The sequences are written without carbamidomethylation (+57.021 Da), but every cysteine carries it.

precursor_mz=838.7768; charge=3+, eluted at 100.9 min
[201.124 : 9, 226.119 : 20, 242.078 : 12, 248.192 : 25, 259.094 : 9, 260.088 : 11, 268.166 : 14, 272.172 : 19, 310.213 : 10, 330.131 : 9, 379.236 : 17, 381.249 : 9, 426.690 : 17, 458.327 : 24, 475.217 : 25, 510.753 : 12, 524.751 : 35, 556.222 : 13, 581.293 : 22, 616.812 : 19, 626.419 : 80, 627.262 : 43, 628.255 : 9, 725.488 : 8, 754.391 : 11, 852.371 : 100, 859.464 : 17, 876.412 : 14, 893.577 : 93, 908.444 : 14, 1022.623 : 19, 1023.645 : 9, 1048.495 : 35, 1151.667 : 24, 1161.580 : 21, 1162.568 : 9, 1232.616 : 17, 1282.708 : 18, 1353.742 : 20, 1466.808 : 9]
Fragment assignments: 226.119 (int PQ), 248.192 (y2), 259.094 (int EE), 268.166 (int PAV), 310.213 (int PVI), 330.131 (b2), 379.236 (int PAPL), 381.249 (int PVIA), 426.690 (b7(2+)), 458.327 (y4), 475.217 (b8(2+)), 524.751 (b9(2+)), 556.222 (b4), 581.293 (b10(2+)), 616.812 (b11(2+)), 626.419 (y6), 627.262 (b5), 725.488 (y7), 754.391 (b7-H3PO4), 852.371 (b7), 893.577 (y9), 1022.623 (y10), 1048.495 (b9), 1151.667 (y11), 1161.580 (b10), 1232.616 (b11), 1282.708 (y12), 1353.742 (y13)
Match: R(+6)S(ph)PEAPQPVIAMEEPAVPAPLPK(+4)
Certainty: almost certain
Runners-up: none in contention
Error: +3.5 ppm; Matched intensity: 84%; Bonds covered: 15 of 22; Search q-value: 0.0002; Organism: Homo sapiens; Observed mass: 2513.309 Da; Stretches of unproven order: R1-S2, P3-E4, P6-Q7, P15-A16, P18-A19, P20-L21, P22-K23

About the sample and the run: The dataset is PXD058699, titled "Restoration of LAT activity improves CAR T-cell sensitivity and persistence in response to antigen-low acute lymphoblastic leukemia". Material from Homo sapiens was analysed. Recorded for this sample: strain: Jurkat (CD22BBz CAR clone) co-incubated with NALM6; material: cells; time: 15 min co-incubation; extract: phosphopeptides (TiO2 and Fe-NTA enrichment); fraction: high pH fraction 6. The protease here was trypsin. Instrument: Q Exactive HF-X (fragmentation by HCD).